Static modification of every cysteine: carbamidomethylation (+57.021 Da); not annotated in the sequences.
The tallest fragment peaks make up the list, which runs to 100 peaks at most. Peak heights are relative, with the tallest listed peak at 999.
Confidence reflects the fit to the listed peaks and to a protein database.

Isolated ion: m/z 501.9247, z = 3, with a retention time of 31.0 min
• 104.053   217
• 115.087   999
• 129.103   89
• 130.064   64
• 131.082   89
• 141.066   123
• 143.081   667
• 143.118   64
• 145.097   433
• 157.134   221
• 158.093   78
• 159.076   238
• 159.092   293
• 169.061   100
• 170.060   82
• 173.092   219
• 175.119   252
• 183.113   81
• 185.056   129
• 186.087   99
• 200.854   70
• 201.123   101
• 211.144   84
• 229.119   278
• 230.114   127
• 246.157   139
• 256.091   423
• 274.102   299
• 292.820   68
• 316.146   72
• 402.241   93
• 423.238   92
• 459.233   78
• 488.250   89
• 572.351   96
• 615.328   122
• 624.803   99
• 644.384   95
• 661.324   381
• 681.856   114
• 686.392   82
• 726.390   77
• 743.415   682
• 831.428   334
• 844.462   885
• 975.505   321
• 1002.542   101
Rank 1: AALDSAMTGNAPTRK
Confidence: confident
Modifications: none; Precursor mass error: +0.8 ppm; Backbone bonds with an ion: 7 of 14; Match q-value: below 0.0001
Peak assignments: 115.087 a2, 844.462 y8, 743.415 y7, 143.081 b2, 256.091 internal DSA-H2O, 975.505 y9, 274.102 internal DSA, 229.119 internal LD, 159.076 internal SA, 104.053 M immonium, 141.066 internal SA-H2O, 201.123 internal LD-CO, 186.087 internal NA, 624.803 y12^2, 572.351 y5, 488.250 y9^2, 129.103 y1-H2O, 131.082 internal SA-CO, 686.392 y6, 158.093 internal NA-CO, 726.390 y7-NH3

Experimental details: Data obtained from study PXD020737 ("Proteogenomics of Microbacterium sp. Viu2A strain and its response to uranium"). Species sampled: Microbacterium sp. Shotgun proteomics of the bacterium Microbacterium sp. Viu2A exposed to 10 µM uranyl nitrate versus an unexposed control. Cells were sampled 30 min, 4 h and 24 h after exposure, and proteins were identified against a database derived from the strain's complete genome. The sample: strain: Viu2A. Protease for the digest: trypsin. MS used: Q Exactive HF.